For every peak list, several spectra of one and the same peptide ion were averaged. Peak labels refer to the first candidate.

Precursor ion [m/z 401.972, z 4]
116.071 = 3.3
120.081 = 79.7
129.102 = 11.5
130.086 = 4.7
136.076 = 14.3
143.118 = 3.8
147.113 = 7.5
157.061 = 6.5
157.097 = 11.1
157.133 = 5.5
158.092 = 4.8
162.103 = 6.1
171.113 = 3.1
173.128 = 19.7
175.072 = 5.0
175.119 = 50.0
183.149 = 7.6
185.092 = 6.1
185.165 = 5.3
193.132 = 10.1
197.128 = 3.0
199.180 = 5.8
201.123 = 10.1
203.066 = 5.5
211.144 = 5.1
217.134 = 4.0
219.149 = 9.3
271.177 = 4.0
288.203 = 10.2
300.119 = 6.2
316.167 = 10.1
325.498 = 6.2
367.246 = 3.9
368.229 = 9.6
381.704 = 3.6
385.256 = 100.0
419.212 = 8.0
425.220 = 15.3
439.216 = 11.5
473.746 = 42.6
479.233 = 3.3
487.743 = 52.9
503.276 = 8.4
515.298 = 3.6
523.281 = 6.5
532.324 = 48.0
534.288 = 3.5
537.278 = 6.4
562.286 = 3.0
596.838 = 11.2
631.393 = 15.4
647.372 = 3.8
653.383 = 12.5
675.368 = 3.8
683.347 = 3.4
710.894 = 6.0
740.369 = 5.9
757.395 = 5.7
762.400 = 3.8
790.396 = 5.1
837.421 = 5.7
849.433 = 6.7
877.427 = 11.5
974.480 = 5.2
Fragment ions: 175.119 [y1 +R], 288.203 [y2 +L], 385.256 [y3 +P], 193.132 [y3++], 532.324 [y4 +F], 631.393 [y5 +V], 596.838 [y10++], 653.383 [y11++ +L], 710.894 [y12++ +D], 503.276 [y13+++ +S], 185.092 [b2 +PS], 300.119 [b3 +D], 683.347 [b6 +LNR], 837.421 [b8 +PG], 419.212 [b8++], 974.480 [b9 +H], 487.743 [b9++], 325.498 [b9+++], 537.278 [b10++ +V], 158.092 [y1-NH3], 271.177 [y2-NH3], 367.246 [y3-H2O], 368.229 [y3-NH3], 515.298 [y4-NH3], 479.233 [b9-NH3++], 157.097 [a2], 175.072 [internal SD-CO], 183.149 [internal PL-CO], 203.066 [internal SD], 211.144 [internal PL], 425.220 [internal NRPG], 120.081 [imm(F)]
Best match: PSDLNRPGHVFPLR
Posterior probability: 0.99
Mods: none
Share of listed intensity explained: 68%

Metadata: This sample is of Escherichia coli origin. Precursors were fragmented using HCD.